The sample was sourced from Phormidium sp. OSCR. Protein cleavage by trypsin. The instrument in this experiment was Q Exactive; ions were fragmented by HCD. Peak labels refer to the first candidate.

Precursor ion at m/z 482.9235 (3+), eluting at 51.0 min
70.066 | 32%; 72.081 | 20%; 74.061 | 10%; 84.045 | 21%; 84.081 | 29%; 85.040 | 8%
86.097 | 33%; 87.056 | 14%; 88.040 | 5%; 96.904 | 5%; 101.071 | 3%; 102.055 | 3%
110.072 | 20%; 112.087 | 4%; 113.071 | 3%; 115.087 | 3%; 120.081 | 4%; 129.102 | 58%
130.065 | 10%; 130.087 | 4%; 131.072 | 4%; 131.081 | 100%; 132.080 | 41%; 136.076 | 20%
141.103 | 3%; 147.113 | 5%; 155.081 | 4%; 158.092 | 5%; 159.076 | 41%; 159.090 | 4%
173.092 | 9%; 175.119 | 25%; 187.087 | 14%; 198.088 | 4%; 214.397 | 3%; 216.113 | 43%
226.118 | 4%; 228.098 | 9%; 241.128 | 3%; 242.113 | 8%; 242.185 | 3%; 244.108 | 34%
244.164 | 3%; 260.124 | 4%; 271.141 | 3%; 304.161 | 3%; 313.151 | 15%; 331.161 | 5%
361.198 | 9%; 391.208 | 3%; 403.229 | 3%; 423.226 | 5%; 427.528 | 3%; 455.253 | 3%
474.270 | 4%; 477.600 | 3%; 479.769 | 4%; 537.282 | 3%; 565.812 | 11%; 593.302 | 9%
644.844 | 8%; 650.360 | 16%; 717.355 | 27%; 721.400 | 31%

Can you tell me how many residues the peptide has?
15 residues long.

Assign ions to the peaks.
y(1) +R at 175.119 | y(2) +E at 304.161 | y(3) +V at 403.229 | y(4) +A at 474.270 | y(7) +GGE at 717.355 | y(8)++ +K at 423.226 | y(9)++ +L at 479.769 | y(11)++ +TA at 565.812 | y(13)++ +SA at 644.844 | b(2) +SA at 159.076 | y(1)-NH3 at 158.092 | b(3)-H2O at 228.098 | a(2) at 131.081 | internal-SAT-H2O at 242.113 | internal-SAT at 260.124 | internal-ASAT at 331.161 | imm(V) at 72.081 | imm(T) at 74.061 | imm(E-H2O) at 84.045 | imm(K-NH3) at 84.081 | imm(L/I) at 86.097 | imm(E) at 102.055 | imm(R-NH3) at 112.087

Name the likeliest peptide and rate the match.
SASATALKGGEAVER 99%

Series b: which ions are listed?
b2.